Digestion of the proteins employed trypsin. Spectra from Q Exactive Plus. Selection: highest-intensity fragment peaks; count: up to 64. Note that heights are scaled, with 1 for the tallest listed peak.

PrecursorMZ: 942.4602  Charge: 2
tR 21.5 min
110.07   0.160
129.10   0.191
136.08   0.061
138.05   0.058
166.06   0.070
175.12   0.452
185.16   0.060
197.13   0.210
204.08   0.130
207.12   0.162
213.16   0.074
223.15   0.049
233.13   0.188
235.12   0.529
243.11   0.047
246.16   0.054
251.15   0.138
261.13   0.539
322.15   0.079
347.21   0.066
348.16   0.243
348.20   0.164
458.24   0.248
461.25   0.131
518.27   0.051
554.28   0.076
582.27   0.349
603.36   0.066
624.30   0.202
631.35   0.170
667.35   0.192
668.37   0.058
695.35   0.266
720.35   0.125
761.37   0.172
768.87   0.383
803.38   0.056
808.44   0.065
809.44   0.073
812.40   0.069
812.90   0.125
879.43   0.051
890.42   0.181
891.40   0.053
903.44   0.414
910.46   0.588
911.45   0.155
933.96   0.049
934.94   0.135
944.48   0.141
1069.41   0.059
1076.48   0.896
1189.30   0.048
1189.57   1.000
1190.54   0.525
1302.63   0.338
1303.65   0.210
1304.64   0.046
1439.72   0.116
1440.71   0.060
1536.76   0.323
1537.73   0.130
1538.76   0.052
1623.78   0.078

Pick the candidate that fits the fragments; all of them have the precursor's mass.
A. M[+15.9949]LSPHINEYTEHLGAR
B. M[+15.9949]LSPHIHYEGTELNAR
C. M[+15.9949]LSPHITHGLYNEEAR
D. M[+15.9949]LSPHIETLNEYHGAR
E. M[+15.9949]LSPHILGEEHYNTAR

E, sequence M[+15.9949]LSPHILGEEHYNTAR. b and y ions matched in the spectrum: 14 for A, 14 for B, 14 for C, 14 for D and 22 for E.

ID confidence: 99%
Peak assignments: 110.07 (imm. H) | 136.08 (imm. Y) | 175.12 (y1) | 197.13 (b2-CH4SO) | 207.12 (int. PH-CO) | 223.15 (int. HI-CO) | 233.13 (a2) | 235.12 (int. PH) | 246.16 (y2) | 251.15 (int. HI) | 261.13 (b2) | 322.15 (int. SPH) | 347.21 (y3) | 348.16 (b3) | 348.20 (int. PHI) | 461.25 (y4) | 518.27 (b5-CH4SO) | 554.28 (a5) | 582.27 (b5) | 624.30 (y5) | 695.35 (b6) | 720.35 (y12^2) | 761.37 (y6) | 768.87 (y13^2) | 803.38 (y14-H2O^2) | 808.44 (b7) | 812.40 (y14^2) | 812.90 (y14^2+i) | 890.42 (y7) | 910.46 (prec-CH4SO^2) | 1076.48 (y9) | 1189.57 (y10) | 1302.63 (y11) | 1439.72 (y12) | 1536.76 (y13) | 1537.73 (b13) | 1623.78 (y14)